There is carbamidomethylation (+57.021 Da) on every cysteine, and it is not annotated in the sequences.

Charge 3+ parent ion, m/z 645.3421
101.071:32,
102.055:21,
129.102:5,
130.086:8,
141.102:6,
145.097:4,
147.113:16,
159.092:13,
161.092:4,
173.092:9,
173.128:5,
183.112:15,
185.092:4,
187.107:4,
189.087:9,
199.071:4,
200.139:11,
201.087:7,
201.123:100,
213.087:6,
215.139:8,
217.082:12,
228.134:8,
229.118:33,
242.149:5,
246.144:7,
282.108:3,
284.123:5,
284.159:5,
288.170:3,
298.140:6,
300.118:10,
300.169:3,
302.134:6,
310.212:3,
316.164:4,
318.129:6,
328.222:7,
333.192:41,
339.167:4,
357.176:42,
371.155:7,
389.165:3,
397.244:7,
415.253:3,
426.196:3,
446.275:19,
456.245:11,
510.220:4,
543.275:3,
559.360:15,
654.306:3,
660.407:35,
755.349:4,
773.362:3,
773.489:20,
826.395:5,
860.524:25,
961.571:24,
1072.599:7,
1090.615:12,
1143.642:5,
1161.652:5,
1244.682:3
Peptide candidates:
- DLQVSETAETSLTLLWK, 99%
Mods: none
Monoisotopic mass: 1933.0044 Da
Share of listed intensity explained: 89%
Bond coverage: 14 of 16
Source protein: Tenascin (TNC, P24821)
Taxon: Homo sapiens
Measured neutral mass: 1933.004 Da
Order not shown by the fragments: D1-L2, E6-T7
Interpreted peaks: 147.113 = y1 | 333.192 = y2 | 446.275 = y3 | 559.360 = y4 | 660.407 = y5 | 773.489 = y6 | 860.524 = y7 | 961.571 = y8 | 1090.615 = y9 | 1161.652 = y10 | 229.118 = b2 | 357.176 = b3 | 456.245 = b4 | 543.275 = b5 | 773.362 = b7 | 129.102 = y1-H2O | 130.086 = y1-NH3 | 316.164 = y2-NH3 | 1072.599 = y9-H2O | 1143.642 = y10-H2O | 1244.682 = y11-H2O | 339.167 = b3-H2O | 654.306 = b6-H2O | 755.349 = b7-H2O | 826.395 = b8-H2O | 201.123 = a2 | 145.097 = int. TA-CO | 161.092 = int. TS-CO | 173.092 = int. TA | 187.107 = int. VS | 189.087 = int. TS | 199.071 = int. SE-H2O | 200.139 = int. QV-CO | 201.087 = int. AE | 215.139 = int. LT | 217.082 = int. SE | 228.134 = int. QV | 242.149 = int. LQ | 284.123 = int. ETA-H2O | 300.118 = int. SET-H2O | 300.169 = int. LW | 302.134 = int. ETA | 310.212 = int. LTL-H2O | 318.129 = int. SET | 328.222 = int. LTL | 389.165 = int. SETA | 415.253 = int. SLTL | 101.071 = Imm-Q | 102.055 = Imm-E | 159.092 = Imm-W

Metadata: Taxonomy: Homo sapiens. Conditions of this sample: material: tumor tissue; clinical group: papillary craniopharyngioma. Proteolysis: trypsin. Recorded with HCD fragmentation (instrument: Q Exactive Plus).